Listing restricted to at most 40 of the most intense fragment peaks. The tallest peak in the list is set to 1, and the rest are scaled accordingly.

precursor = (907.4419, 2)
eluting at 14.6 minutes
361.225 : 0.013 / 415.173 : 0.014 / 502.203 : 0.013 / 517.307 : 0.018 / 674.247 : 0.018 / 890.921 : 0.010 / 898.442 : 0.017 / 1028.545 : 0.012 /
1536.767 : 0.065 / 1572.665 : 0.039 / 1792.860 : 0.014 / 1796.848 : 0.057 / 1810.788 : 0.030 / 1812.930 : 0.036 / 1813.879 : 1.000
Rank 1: YNHSGDLPANIDVGVSR, probability 90%
Modifications: none; Monoisotopic mass: 1812.8755 Da; Explained intensity: 85%; Bond coverage: 6 of 16; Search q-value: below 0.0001; Protein: exo-alpha-sialidase (Amuc_1835, B2UN42); Position in protein: 354-370; Taxon: Akkermansia muciniphila; Observed mass: 1812.869 Da
Annotated peaks: 361.225 y3 | 415.173 b3 | 502.203 b4 | 517.307 y5 | 674.247 b6 | 898.442 p-H2O^2 | 1536.767 y15 | 1813.879 p

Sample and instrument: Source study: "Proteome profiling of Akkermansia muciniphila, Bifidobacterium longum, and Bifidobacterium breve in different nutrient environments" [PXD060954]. Sample source (organism): Akkermansia muciniphila ATCC BAA-835. Conditions of this sample: strain: ATCC BAA-835; treatment: monoculture; medium: BHI base medium; material: cell pellet; time: 24 h. The peptides result from digestion with trypsin. MS/MS acquired on timsTOF Pro.